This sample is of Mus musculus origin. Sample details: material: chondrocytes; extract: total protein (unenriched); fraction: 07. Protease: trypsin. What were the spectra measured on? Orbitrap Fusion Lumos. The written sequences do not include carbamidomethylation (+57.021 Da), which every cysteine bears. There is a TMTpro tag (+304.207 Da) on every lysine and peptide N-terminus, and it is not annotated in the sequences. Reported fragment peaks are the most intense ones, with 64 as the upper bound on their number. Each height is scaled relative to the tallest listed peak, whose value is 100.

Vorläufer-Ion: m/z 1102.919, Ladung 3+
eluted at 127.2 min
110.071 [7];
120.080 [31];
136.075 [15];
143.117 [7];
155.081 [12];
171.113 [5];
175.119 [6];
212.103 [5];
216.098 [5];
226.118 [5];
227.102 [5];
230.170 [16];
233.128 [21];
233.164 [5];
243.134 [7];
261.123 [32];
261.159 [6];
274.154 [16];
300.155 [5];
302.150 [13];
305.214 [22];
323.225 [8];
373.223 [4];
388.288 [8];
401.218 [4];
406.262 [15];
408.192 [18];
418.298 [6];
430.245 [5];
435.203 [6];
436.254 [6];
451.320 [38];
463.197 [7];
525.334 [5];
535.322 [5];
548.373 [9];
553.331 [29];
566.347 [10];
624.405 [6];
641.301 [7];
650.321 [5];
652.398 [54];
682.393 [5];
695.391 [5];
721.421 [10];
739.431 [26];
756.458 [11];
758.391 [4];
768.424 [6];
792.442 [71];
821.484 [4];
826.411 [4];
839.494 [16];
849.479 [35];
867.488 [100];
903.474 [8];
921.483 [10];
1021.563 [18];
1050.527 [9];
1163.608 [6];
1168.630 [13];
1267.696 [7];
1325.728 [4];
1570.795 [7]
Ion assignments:
867.488 → b5
792.442 → y4
652.398 → b3
451.320 → y1
849.479 → b5-H2O
261.123 → int(PY)
120.080 → immonium F
553.331 → b2
739.431 → b4
305.214 → tag ion
233.128 → int(PY-CO)
408.192 → int(PYF)
1021.563 → b7
839.494 → a5
406.262 → b1
136.075 → immonium Y
302.150 → int(PGF)
1168.630 → b8
155.081 → int(PG)
566.347 → y2
721.421 → b4-H2O
921.483 → y5
1050.527 → y6
903.474 → y5-H2O
1570.795 → y10
243.134 → int(LE)
1267.696 → b9
143.117 → int(GL-CO)
624.405 → a3
261.159 → int(FL)
1163.608 → y7
300.155 → int(GLE)
227.102 → int(EP)
695.391 → y3
171.113 → int(GL)
535.322 → b2-H2O
226.118 → int(QP)
650.321 → int(PYFLE)
525.334 → a2
233.164 → int(FL-CO)
216.098 → int(SQ)
401.218 → int(PGFV)
Possible identities:
1) TFVSQPGFVGLEGLPYFLEEPEDK 99%
Bonds covered: 16 of 23
Taxon: Mus musculus
Observed mass: 3305.735 Da
Order not shown by the fragments: P6-G7, G10-L14, P15-F17